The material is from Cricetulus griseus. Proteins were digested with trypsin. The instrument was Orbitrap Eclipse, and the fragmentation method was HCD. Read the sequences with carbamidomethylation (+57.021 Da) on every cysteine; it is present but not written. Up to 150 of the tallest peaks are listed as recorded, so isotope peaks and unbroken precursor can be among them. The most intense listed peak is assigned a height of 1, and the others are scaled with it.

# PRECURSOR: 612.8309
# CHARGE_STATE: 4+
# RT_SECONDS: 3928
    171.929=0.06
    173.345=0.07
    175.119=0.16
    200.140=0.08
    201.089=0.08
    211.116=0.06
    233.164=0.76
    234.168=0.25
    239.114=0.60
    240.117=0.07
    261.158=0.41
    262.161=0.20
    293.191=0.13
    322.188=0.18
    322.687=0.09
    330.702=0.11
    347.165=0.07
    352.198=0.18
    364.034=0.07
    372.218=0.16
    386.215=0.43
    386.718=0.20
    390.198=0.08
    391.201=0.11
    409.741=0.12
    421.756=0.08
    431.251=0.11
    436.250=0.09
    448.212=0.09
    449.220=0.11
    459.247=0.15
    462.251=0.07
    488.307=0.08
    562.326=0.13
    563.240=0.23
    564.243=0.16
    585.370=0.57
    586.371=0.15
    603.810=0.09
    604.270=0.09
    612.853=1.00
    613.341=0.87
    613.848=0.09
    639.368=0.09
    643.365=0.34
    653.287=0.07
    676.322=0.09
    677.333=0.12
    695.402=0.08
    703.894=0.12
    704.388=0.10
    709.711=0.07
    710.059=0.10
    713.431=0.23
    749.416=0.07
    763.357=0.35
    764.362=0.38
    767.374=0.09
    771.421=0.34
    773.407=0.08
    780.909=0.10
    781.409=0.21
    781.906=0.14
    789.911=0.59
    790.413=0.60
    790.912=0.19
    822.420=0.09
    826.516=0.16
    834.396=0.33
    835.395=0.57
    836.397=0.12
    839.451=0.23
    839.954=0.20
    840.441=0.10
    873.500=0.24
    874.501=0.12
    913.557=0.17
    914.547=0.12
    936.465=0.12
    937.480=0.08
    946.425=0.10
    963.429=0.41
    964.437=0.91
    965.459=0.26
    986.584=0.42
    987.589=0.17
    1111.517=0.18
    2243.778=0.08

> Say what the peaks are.
790.413: y14++ iso1
789.911: y14++
585.370: y5
386.215: b7++
643.365: b6
771.421: b7
839.451: y15++
713.431: y6
781.409: y14-NH3++
386.718: b7++ iso1
839.954: y15++ iso1
790.912: y14++ iso2
322.188: b3
913.557: y8
175.119: y1
826.516: y7
459.247: b4
586.371: y5 iso1
781.906: y14-NH3++ iso1
293.191: y5++
703.894: y12++
391.201: b11+++
431.251: a4
780.909: y14-H2O++
639.368: y11++
709.711: y19+++

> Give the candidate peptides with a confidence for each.
IAHHLAQVGDELNHSIQPTLVR (secure)
Probable co-eluting peptide: LFEASIDTGDR, charge 2, m/z 612.30; its peaks: b2 261.158, y3 347.165, y4 448.212, y5 563.240, y6 676.322, y7 763.357, y8 834.396